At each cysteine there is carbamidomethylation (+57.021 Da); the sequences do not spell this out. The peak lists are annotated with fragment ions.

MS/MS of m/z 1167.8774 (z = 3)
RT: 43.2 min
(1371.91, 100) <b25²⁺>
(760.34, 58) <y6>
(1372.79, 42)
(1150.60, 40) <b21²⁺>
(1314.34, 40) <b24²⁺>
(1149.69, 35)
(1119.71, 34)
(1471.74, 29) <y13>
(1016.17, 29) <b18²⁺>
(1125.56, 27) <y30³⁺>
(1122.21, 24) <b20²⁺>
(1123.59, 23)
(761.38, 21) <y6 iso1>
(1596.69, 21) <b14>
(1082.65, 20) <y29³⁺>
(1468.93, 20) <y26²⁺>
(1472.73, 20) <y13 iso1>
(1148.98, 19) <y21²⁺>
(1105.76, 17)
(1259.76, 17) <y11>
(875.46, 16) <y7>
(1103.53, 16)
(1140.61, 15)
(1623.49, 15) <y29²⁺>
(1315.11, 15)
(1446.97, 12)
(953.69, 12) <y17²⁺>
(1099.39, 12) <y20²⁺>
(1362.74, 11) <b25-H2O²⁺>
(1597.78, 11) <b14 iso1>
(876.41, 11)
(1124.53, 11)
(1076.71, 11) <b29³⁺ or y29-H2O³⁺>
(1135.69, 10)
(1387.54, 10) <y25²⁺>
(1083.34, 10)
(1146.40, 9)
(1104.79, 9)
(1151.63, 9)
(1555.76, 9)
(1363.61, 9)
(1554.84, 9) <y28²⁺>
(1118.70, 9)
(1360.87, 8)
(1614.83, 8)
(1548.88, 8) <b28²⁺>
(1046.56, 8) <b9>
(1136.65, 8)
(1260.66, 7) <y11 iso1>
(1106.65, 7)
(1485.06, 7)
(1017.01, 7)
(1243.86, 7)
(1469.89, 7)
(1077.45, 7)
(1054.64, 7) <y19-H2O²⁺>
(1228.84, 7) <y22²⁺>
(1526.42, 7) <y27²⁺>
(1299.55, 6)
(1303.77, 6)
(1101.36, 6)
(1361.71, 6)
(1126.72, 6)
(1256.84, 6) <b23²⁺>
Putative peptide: KQHGDYFGICVAGYPEAHPDGIVDDPEQMKK
Confidence in the match: 0.99
Formula: C154H229N41O49S2; Precursor error: -0.7 ppm; Intensity explained: 61%; Bond coverage: 17 of 30; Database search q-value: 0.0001; Taxon: Chlamydomonas reinhardtii; Order not fixed by the main ion series: F7-I9, A12-Y14, P15-H18, P19-D20, I22-V23, P26-Q28, M29-K31

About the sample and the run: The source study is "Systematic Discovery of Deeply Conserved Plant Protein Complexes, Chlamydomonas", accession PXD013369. The sample under study is from Chlamydomonas reinhardtii. Recorded for this sample: run type: fraction series; material: whole cells; fraction: 50. Enzymatic digestion was performed using trypsin. Fragmentation was done with CID. MS2 resolution: low (0.5 m/z tolerance).